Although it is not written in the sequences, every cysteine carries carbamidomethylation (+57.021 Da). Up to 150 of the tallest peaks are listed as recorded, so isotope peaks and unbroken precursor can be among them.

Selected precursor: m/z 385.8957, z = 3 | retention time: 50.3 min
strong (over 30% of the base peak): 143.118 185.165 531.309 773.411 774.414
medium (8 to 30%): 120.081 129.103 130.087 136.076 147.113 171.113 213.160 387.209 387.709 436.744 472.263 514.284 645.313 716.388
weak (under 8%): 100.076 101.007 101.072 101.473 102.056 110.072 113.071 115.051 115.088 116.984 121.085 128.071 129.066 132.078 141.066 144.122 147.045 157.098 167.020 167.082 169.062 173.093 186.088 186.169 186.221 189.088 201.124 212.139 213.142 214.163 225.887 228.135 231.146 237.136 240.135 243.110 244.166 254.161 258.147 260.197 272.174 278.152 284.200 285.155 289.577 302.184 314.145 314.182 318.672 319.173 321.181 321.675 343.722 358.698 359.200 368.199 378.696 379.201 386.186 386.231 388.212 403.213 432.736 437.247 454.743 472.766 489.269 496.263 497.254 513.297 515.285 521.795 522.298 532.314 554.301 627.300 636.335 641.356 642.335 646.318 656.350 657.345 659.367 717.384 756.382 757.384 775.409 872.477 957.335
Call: LVAVGGQPRMK (confidence 0.99)
PTMs: none; Calculated mass: 1154.6594 Da; Mass error: +5.1 ppm; Source protein: Nicotinate phosphoribosyltransferase (NAPRT, Q6XQN6); Neutral mass: 1154.665 Da
Peak annotations: [(101.07, "imm(Q)"), (115.05, "int(GG)"), (129.10, "y1-18"), (130.09, "y1-17"), (143.12, "int(VA-28)"), (144.12, "int(VA-28) iso1"), (147.11, "y1"), (157.10, "int(VG)"), (171.11, "int(VA)"), (185.17, "a2"), (186.09, "int(GQ)"), (186.17, "a2 iso1"), (213.16, "b2"), (214.16, "b2 iso1"), (228.14, "int(AVG)"), (243.11, "int(GGQ)"), (254.16, "int(PR)"), (278.15, "y2"), (284.20, "b3"), (285.16, "int(AVGG)"), (321.68, "y5-17^2"), (358.70, "y6^2"), (359.20, "y6^2 iso1"), (378.70, "y7-17^2"), (379.20, "y7-17^2 iso1"), (436.74, "y8^2"), (437.25, "y8^2 iso1"), (472.26, "y9^2"), (472.77, "y9^2 iso1"), (513.30, "y4-18"), (514.28, "y4-17"), (515.29, "y4-17 iso1"), (521.80, "y10^2"), (522.30, "y10^2 iso1"), (531.31, "y4"), (532.31, "y4 iso1"), (642.34, "y5-17"), (659.37, "y5"), (716.39, "y6"), (756.38, "y7-17"), (757.38, "y7-17 iso1"), (773.41, "y7"), (774.41, "y7 iso1"), (872.48, "y8")]

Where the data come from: The biological material was derived from Homo sapiens. Experimental condition: method: Q Exactive, LC-MS/MS. Protease for the digest: trypsin. The fragmentation method was HCD.